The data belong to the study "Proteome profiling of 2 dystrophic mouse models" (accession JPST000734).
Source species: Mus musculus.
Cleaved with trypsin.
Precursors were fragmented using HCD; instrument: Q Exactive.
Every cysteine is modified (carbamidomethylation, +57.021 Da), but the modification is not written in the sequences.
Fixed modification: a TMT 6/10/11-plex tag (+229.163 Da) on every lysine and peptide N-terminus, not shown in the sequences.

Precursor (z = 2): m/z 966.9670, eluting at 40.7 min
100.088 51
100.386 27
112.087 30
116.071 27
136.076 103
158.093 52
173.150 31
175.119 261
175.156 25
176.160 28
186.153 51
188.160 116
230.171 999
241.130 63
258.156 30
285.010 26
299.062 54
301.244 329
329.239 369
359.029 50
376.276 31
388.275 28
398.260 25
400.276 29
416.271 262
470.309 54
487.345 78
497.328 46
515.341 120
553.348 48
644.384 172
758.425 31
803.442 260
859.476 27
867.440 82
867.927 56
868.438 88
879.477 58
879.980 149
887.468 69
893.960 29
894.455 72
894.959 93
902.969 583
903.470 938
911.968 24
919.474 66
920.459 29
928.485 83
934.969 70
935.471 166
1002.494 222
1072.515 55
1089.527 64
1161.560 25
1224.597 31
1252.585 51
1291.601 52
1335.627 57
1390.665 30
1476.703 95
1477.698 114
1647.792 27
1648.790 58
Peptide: VSVENEDSYM(ox)LVM(ox)R, 99%
PTMs: oxidation on M10 and oxidation on M13
Molecular formula: C78[13C]4H134N19[15N]O29S2
Calculated mass: 1931.9172 Da
Precursor error: +1.2 ppm
Share of listed intensity explained: 50%
Bonds covered: 10 of 13
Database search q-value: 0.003
Species: Mus musculus
Measured neutral mass: 1931.919 Da
Residues whose order the peaks leave open: M10-M13
Labelled peaks: 112.087 (Imm-R-NH3), 136.076 (Imm-Y), 158.093 (y1-NH3), 175.119 (y1), 230.171 (intact tag), 258.156 (y2-CH4SO), 301.244 (a1), 329.239 (b1), 388.275 (a2), 398.260 (b2-H2O), 416.271 (b2), 470.309 (y4-CH4SO), 487.345 (a3), 497.328 (b3-H2O), 515.341 (b3), 644.384 (b4), 758.425 (b5), 859.476 (a6), 867.440 (y7-CH4SO), 868.438 (y7-CH4SO isotope), 887.468 (b6), 934.969 (parent-CH4SO++), 1002.494 (b7), 1089.527 (b8), 1224.597 (a9), 1252.585 (b9), 1335.627 (b10-CH4SO)